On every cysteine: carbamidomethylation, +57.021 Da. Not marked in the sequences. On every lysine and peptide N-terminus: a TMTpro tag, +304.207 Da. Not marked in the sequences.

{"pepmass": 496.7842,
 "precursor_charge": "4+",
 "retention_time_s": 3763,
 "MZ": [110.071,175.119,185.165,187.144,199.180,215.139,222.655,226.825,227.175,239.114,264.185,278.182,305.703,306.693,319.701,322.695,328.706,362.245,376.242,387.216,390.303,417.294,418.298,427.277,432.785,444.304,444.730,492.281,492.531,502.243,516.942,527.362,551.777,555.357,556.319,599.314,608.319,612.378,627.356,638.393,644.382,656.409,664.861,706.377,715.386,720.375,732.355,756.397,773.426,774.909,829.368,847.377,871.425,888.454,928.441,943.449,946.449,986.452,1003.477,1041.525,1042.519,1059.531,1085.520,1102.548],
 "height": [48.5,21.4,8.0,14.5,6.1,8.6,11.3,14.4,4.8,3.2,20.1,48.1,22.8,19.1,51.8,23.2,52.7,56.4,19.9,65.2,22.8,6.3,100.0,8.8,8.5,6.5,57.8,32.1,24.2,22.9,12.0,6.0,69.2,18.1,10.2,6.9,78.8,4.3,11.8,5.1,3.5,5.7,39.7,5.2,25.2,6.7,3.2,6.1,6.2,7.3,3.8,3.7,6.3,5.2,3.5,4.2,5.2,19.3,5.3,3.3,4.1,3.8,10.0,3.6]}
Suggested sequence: LHTLIVDDEAELRR (secure, 99%)
PTMs: only the fixed ones
Calculated monoisotopic mass: 1983.1074 Da
Cleavages seen: 11 of 13
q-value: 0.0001
From protein: Acetoacetate metabolism regulatory protein atoC (atoC, Q6MMW8)
Residues: 5-18
Neutral mass: 1983.108 Da
Residues whose order the peaks leave open: A10-E11, L12-R13
Fragment matches: b1+ 418.298 | y10++ 608.319 | y9++ 551.777 | y6++ 387.216 | y7++ 444.730 | b3++ 328.706 | b3-H2O++ 319.701 | Imm-H 110.071 | b2++ 278.182 | y11++ 664.861 | p-H2O++++ 492.281 | y12++ 715.386 | p-NH3++++ 492.531 | y5++ 322.695 | y8++ 502.243 | a1+ 390.303 | y1+ 175.119 | b4-H2O++ 376.242 | y8-NH3+ 986.452 | b2+ 555.357 | TL-CO internal 187.144 | y5-NH3+ 627.356 | y3++ 222.655 | y4-NH3+ 556.319 | y9-NH3+ 1085.520 | y3-NH3+ 427.277 | TL internal 215.139 | b5-H2O++ 432.785 | y13-H2O++ 774.909 | y10-H2O++ 599.314 | y3+ 444.304 | y7-NH3+ 871.425 | y6+ 773.426 | LI-CO internal 199.180 | y6-NH3+ 756.397 | a2+ 527.362 | b3+ 656.409 | y8+ 1003.477 | y7+ 888.454 | y12-H2O++ 706.377 | b3-H2O+ 638.393 | LI internal 227.175 | y9+ 1102.548 | y5+ 644.382 | HT internal 239.114

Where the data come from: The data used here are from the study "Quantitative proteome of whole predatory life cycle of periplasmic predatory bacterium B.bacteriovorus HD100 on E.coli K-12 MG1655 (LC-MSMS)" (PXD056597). The sample was prepared from Bdellovibrio bacteriovorus HD100. The sample: strain: HD100 and K-12 MG1655; material: cell pellet; genotype: wild type; medium: Ca/HEPES buffer. For digestion, trypsin was used. Mass spectrometer: Orbitrap Fusion Lumos.